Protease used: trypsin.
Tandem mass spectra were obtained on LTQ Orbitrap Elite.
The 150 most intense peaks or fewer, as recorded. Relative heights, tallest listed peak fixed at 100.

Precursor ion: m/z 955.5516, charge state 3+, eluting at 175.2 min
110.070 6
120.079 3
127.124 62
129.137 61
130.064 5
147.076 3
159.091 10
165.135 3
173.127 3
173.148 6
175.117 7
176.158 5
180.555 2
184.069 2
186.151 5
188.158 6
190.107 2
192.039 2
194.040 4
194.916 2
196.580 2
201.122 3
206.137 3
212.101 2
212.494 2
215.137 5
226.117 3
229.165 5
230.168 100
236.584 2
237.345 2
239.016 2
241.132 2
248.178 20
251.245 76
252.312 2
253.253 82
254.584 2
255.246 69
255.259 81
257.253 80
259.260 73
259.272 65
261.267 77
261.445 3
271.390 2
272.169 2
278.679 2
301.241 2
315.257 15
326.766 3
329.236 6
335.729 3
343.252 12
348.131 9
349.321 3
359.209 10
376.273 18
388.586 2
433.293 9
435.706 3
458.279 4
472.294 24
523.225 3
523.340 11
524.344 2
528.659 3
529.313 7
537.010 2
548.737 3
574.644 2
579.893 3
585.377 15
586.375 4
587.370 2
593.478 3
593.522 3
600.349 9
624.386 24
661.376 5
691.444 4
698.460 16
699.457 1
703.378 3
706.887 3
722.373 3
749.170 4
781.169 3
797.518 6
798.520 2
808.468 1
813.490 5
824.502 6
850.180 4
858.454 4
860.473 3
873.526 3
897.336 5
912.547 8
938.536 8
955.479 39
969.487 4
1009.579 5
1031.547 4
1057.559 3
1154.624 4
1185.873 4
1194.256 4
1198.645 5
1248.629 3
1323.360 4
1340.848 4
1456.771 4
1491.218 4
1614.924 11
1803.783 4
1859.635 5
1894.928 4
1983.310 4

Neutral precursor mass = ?
It comes to 2863.633 Da, via (m/z − 1.00728) × 3.

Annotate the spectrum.
120.079 = immonium F, 127.124 = reporter ion, 129.137 = reporter ion, 230.168 = whole tag, 315.257 = a1, 343.252 = b1, 376.273 = y1, 472.294 = b2, 523.340 = y2, 524.344 = y2 13C, 585.377 = b3, 586.375 = b3 13C, 624.386 = y3, 698.460 = b4, 699.457 = b4 13C, 824.502 = y5, 912.547 = b6, 938.536 = y6, 1009.579 = y7, 1614.924 = b10

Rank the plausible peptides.
[TMT6plex]-LELLVDK[TMT6plex]TEDLQANSITFK[TMT6plex] (confidence 0.99)

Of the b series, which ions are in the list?
b1, b2, b3, b4, b6 and b10.